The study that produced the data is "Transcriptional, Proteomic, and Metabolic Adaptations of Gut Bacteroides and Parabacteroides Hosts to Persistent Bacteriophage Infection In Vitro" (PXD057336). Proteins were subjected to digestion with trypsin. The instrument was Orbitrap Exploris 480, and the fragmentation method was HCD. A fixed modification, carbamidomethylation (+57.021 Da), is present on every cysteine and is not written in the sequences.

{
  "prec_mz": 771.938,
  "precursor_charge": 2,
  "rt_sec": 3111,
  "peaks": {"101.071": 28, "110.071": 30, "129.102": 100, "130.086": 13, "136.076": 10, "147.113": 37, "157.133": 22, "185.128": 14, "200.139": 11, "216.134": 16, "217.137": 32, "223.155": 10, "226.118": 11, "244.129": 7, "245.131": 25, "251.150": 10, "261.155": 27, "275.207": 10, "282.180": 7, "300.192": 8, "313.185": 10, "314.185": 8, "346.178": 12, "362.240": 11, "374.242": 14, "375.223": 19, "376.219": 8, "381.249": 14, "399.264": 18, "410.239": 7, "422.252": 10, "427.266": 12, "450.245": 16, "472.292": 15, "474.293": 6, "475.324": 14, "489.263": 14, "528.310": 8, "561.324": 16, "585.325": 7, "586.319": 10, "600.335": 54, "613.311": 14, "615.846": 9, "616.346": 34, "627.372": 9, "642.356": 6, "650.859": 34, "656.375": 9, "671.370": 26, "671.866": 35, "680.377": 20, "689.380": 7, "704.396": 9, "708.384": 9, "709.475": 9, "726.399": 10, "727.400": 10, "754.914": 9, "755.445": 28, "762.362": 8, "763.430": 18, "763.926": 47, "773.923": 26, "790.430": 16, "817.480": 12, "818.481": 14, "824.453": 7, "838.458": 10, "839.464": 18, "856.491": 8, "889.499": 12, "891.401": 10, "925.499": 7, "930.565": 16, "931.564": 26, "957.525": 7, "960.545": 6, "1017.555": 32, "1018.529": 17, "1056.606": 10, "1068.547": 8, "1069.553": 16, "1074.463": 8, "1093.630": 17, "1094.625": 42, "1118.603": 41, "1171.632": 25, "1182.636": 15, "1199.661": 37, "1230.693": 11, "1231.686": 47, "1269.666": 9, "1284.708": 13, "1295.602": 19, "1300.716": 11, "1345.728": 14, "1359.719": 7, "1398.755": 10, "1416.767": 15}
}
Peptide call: AIQHYLLNDLSKK
How sure: 99%
Calculated mass: 1541.8566 Da
Share of listed intensity explained: 32%
Bond coverage: 10 of 12
Peak annotations: y1 (147.11), y2 (275.21), y3 (362.24), y4 (475.32), y6 (704.40), y7 (817.48), y8 (930.57), y9 (1093.63), y10 (1230.69), y10 2+ (615.85), b2 (185.13), b3 (313.19), b4 (450.25), b5 (613.31), b6 (726.40), b7 (839.46), b9 (1068.55), y1-H2O (129.10), y1-NH3 (130.09), y11-NH3 2+ (671.37), y12-H2O 2+ (727.40), b6-H2O (708.38), a2 (157.13), a4 (422.25), precursor-NH3 2+ (763.43), Imm-Q (101.07), Imm-H (110.07), Imm-Y (136.08), y11-NH3 2+ iso1 (671.87)
Further peaks fit a co-eluting peptide: MITPQDKELLTQK, 2+, precursor 772.92. Ions: b2 (245.13), b3 (346.18), y3 (376.22), y10 (1199.66), y11 (1300.72)